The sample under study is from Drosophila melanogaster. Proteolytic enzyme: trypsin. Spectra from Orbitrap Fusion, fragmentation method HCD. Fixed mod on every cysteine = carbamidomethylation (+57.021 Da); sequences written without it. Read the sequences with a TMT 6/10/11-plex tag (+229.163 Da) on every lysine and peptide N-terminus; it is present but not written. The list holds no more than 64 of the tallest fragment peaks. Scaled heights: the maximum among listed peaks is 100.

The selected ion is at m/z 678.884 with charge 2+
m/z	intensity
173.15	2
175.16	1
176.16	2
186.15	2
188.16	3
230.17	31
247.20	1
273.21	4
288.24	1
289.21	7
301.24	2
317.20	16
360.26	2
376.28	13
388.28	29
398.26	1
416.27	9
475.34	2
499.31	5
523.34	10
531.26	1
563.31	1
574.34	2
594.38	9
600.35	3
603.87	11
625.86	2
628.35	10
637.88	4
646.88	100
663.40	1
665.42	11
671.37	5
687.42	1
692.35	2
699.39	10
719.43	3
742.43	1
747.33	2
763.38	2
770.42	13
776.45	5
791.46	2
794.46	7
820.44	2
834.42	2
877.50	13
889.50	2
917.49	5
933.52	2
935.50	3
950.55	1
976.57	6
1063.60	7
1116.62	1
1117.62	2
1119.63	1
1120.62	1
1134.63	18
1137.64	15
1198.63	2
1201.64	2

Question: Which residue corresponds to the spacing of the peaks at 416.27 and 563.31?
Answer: Gap of 147.04 observed, consistent with residue mass 147.04 for methionine (M) with oxidation.

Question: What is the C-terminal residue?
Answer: K = lysine.

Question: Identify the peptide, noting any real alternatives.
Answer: SVM(+15.99)EAAFK, probability 99%

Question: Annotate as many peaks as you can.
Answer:
* 230.17 = cleaved tag
* 289.21 = a1
* 317.20 = b1
* 376.28 = y1
* 388.28 = a2
* 398.26 = b2-H2O
* 416.27 = b2
* 499.31 = b3-CH4SO
* 523.34 = y2
* 563.31 = b3
* 594.38 = y3
* 628.35 = b4-CH4SO
* 646.88 = p-CH4SO++
* 665.42 = y4
* 692.35 = b4
* 699.39 = b5-CH4SO
* 763.38 = b5
* 770.42 = b6-CH4SO
* 776.45 = y5-H2O
* 794.46 = y5
* 834.42 = b6
* 877.50 = y6-CH4SO
* 917.49 = b7-CH4SO
* 976.57 = y7-CH4SO

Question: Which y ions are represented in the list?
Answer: y1, y2, y3, y4 and y5.

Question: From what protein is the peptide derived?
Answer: Myosin heavy chain 95F (jar, Q01989), residues 1122 to 1129.

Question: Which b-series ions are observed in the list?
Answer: b1, b2, b3, b4, b5 and b6.

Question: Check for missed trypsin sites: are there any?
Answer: There are none.